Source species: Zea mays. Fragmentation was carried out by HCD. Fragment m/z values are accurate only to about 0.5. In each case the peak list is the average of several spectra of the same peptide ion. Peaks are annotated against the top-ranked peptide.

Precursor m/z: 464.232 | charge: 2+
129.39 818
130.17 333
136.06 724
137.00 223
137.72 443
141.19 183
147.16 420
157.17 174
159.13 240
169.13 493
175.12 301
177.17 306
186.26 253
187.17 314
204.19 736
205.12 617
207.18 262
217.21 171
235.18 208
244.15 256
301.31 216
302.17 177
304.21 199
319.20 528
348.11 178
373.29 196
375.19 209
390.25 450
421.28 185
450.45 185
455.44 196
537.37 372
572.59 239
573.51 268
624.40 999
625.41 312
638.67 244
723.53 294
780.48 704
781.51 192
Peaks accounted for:
- y1, 147.16
- a2, 177.17
- y2-H2O, 186.26
- y2, 204.19
- b3, 304.21
- y3, 319.20
- b4-H2O or y4-NH3, 373.29
- y4, 390.25
- precursor-H2O^2, 455.44
- y5, 537.37
- y6, 624.40
- y6 isotope, 625.41
- y7, 723.53
- y8, 780.48
- y8 isotope, 781.51
Plausible peptides:
- FGVSFADGK [confident]
Elemental formula: C43H62N10O13; Theoretical neutral mass: 926.4498 Da; Intensity explained: 45%; Protein: IN2-2 protein (IN2-2, P49249); Residues the ladder does not order: none